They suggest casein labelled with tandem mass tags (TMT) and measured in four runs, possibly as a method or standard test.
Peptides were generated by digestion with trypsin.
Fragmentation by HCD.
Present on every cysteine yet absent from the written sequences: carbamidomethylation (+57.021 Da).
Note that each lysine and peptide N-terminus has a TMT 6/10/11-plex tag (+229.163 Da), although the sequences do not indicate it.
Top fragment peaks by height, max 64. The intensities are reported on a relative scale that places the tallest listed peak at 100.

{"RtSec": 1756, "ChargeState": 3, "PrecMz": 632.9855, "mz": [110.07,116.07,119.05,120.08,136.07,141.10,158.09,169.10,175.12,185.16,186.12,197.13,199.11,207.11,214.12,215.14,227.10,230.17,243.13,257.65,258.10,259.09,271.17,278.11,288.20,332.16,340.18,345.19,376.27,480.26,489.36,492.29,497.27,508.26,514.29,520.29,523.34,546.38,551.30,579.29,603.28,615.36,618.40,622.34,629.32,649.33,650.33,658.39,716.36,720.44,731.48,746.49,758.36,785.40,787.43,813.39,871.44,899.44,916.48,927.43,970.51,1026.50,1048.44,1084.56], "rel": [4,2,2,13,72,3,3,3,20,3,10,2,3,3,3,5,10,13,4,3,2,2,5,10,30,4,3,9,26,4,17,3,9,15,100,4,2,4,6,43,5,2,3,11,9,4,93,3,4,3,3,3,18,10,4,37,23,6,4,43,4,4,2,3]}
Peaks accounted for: {"immonium Y": 136.07, "y1-17": 158.09, "y1": 175.12, "internal-NV-28": 186.12, "internal-PE-28": 199.11, "internal-NV": 214.12, "internal-LE-28": 215.14, "internal-PE": 227.10, "cleaved tag": 230.17, "internal-LE": 243.13, "y4^2": 257.65, "y2-17": 271.17, "internal-YN": 278.11, "y2": 288.20, "internal-PEL": 340.18, "b1": 345.19, "a2": 480.26, "y4-17": 497.27, "b2": 508.26, "y4": 514.29, "a3": 551.30, "b3": 579.29, "a4": 622.34, "y5": 629.32, "b4": 650.33, "y6": 758.36, "a5": 785.40, "b5": 813.39, "y7": 871.44, "a6": 899.44, "b6": 927.43, "y8": 970.51, "b7": 1026.50, "y9": 1084.56}
Plausible peptides: {"DYAAYNVLEDPELR": 0.99}
Calculated mass: 1895.9468 Da; Mass error: -6.4 ppm; Bonds covered: 12 of 13; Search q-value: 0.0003